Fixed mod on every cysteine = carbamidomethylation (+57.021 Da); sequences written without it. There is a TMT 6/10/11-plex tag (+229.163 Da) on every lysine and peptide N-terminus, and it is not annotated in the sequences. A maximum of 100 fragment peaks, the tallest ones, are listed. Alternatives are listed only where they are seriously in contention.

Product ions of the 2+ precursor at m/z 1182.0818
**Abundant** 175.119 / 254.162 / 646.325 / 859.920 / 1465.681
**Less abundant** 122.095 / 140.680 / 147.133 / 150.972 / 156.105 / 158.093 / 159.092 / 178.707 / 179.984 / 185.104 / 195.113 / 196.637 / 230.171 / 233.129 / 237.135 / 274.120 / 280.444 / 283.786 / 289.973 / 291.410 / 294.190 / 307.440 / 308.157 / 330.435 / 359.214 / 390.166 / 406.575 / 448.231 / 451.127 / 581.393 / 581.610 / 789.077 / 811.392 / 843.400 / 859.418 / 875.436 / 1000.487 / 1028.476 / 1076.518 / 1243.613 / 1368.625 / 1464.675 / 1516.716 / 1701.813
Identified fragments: y1 175.119 | y3 448.231 | y7 875.436 | y12 1464.675 | y14^2 859.418 | b1 359.214 | b4 646.325 | y1-NH3 158.093 | int. PYE 390.166 | W immonium 159.092 | cleaved tag 230.171 | y12 M+1 1465.681
Interpretation: EATDPRPYEAENAIESWR (fairly confident)
Modified residues: only the fixed ones; Backbone bonds with an ion: 6 of 17; Protein: F-actin-capping protein subunit alpha-2 (Capza2, P47754); Residues: 104-121; Taxon: Mus musculus

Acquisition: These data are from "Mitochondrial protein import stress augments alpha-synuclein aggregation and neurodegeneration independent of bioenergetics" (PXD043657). The material is from Mus musculus. Sample details: material: spinal cord, Triton X-100 insoluble fraction; extract: 0.5% Triton X-100 insoluble fraction. Proteolysis was carried out with trypsin. Spectra from Orbitrap Fusion Lumos.